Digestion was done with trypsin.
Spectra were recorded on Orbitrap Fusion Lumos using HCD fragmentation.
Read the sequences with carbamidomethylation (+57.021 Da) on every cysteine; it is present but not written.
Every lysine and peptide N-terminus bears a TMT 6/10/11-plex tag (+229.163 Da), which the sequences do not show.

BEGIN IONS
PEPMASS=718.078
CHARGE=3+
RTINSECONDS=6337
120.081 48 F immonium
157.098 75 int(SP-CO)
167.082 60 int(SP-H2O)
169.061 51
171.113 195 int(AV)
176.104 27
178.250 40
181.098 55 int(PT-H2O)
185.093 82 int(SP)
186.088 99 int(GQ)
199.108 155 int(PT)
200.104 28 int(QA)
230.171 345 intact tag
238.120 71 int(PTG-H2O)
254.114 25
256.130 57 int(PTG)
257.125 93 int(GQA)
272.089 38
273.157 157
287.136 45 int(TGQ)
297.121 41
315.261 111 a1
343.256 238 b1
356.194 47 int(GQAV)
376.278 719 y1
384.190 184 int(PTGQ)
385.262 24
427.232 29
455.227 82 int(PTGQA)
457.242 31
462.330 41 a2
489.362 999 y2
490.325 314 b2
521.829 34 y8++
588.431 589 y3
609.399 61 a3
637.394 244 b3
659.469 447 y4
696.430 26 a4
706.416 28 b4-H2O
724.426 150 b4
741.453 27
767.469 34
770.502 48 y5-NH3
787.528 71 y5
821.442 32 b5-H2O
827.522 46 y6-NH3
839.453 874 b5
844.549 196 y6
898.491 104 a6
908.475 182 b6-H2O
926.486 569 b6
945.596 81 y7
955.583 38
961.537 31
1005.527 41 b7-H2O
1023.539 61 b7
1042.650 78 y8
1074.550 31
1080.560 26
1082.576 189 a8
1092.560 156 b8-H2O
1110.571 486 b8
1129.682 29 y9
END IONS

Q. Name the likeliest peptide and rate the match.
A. LFFSDSPSPTGQAVIK (secure)

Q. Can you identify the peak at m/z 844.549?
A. The m/z 844.549 peak is y6, meaning the last 6 residues (GQAVIK), charge 1+.

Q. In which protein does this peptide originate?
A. Flagellar protein FliL (Dhaf_4144, B8FTR0), residues 30 to 45.